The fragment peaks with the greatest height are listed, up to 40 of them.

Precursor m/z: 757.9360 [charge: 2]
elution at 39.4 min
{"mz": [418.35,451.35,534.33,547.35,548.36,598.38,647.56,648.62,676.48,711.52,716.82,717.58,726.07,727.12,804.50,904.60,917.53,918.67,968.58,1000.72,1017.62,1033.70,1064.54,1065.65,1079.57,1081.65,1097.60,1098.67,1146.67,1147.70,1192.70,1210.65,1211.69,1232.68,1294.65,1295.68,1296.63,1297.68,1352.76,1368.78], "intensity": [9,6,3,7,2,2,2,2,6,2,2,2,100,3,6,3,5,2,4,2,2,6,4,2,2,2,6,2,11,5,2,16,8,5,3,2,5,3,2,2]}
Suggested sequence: (itraq8)-LEEQLM(ox)K(itraq8), near certain, 99%
Modified residues: an iTRAQ 8-plex tag on the N-terminus, oxidation on M6 and an iTRAQ 8-plex tag on K7 | Theoretical neutral mass: 1513.8635 Da | Cleavages seen: 6 of 6 | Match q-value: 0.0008 | Observed mass: 1513.857 Da | Order not fixed by the main ion series: none
Peak identities: 418.35: b1; 451.35: y1; 547.35: b2; 548.36: b2+i; 598.38: y2; 676.48: b3; 711.52: y3; 804.50: b4; 917.53: b5; 918.67: b5+i; 968.58: y5; 1064.54: b6; 1065.65: b6+i; 1079.57: y6-H2O; 1097.60: y6; 1098.67: y6+i

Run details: Biological source: Rattus rattus. Sample details: material: INS-1E insulinoma cells; strain: INS-1E. Proteolytic enzyme: trypsin. Instrument used: LTQ Orbitrap Velos. Fragmentation used: CID. Low-resolution MS/MS; allow 0.5 m/z on fragment masses.